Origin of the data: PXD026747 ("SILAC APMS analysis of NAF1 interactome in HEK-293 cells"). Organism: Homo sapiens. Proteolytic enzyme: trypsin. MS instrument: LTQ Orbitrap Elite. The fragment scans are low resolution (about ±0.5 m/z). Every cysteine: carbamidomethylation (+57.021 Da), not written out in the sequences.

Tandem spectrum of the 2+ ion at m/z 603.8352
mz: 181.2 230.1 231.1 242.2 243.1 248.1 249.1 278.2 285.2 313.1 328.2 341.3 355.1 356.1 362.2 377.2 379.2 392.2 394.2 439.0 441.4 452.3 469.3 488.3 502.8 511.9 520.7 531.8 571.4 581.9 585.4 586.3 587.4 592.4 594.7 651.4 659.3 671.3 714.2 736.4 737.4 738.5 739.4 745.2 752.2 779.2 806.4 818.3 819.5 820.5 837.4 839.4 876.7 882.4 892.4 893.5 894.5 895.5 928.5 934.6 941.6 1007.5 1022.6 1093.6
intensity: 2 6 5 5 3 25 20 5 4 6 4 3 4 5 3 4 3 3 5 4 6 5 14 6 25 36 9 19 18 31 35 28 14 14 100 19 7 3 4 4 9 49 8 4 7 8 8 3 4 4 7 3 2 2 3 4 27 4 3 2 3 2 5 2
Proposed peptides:
#1 IAQGVSGSIQDK(+4) [99%]
Modifications: a SILAC label on K12 | Theoretical neutral mass: 1205.6554 Da | Precursor mass error: +0.4 ppm | Explained intensity: 57% | Backbone bonds with an ion: 8 of 11 | From protein: Inosine-5'-monophosphate dehydrogenase 1 (IMPDH1, P20839) | Precursor neutral mass: 1205.656 Da | Residues whose order the peaks leave open: G7-I9, D11-K12
Ions assigned: 248.1 (y2-H2O), 285.2 (a3), 313.1 (b3), 377.2 (y3-NH3), 394.2 (y3), 441.4 (a5), 452.3 (b5-NH3), 469.3 (b5), 502.8 (y10-H2O++), 511.9 (y10++), 585.4 (a7), 594.7 (precursor-H2O++), 651.4 (y6), 738.5 (y7), 739.4 (y7 isotope), 819.5 (y8-H2O), 837.4 (y8), 894.5 (y9), 895.5 (y9 isotope), 941.6 (b10), 1022.6 (y10), 1093.6 (y11)